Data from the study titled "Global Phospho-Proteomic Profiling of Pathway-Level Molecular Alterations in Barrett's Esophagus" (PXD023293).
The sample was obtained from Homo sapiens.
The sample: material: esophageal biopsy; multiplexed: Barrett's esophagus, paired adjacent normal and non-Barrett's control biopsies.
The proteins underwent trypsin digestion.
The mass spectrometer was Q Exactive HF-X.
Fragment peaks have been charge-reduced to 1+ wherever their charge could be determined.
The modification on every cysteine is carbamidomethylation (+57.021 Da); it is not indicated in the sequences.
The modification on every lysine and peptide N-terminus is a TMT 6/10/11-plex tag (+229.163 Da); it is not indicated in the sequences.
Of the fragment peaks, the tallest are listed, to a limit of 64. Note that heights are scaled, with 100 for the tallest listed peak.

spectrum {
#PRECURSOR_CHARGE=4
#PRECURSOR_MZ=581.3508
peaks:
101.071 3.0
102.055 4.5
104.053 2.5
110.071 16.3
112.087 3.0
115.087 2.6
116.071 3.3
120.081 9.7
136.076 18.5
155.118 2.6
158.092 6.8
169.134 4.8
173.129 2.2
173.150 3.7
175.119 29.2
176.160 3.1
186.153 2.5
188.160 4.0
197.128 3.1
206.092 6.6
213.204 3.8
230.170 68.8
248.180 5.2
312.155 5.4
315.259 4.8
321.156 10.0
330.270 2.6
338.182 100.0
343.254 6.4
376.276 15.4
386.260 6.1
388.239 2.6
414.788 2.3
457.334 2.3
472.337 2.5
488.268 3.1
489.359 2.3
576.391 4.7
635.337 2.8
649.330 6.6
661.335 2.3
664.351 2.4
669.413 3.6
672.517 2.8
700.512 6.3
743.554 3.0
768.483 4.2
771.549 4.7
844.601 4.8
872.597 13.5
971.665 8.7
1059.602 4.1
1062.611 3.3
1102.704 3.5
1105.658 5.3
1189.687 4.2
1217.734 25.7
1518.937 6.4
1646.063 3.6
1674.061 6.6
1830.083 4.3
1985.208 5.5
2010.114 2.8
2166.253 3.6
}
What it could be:
* IKATVMDVKPVDYR, 99%
Modified residues: only the fixed ones | Molecular formula: C97[13C]12H183N22[15N]3O27S | Protein match: Replication protein A 70 kDa DNA-binding subunit (RPA1, P27694) | Order taken from the database: V8-K9, P10-D12
Peaks accounted for:
104.053  Imm-M
112.087  Imm-R-NH3
136.076  Imm-Y
158.092  y1-NH3
169.134  int PV-CO
175.119  y1
197.128  int PV
230.170  cleaved tag
312.155  int PVD
315.259  a1
321.156  y2-NH3
338.182  y2
343.254  b1
457.334  int VK
649.330  y5
669.413  int DVKP
672.517  a2
700.512  b2
743.554  a3
771.549  b3
844.601  a4
872.597  b4
971.665  b5
1102.704  b6
1105.658  y7
1217.734  b7
1646.063  a9
1674.061  b9
1985.208  b12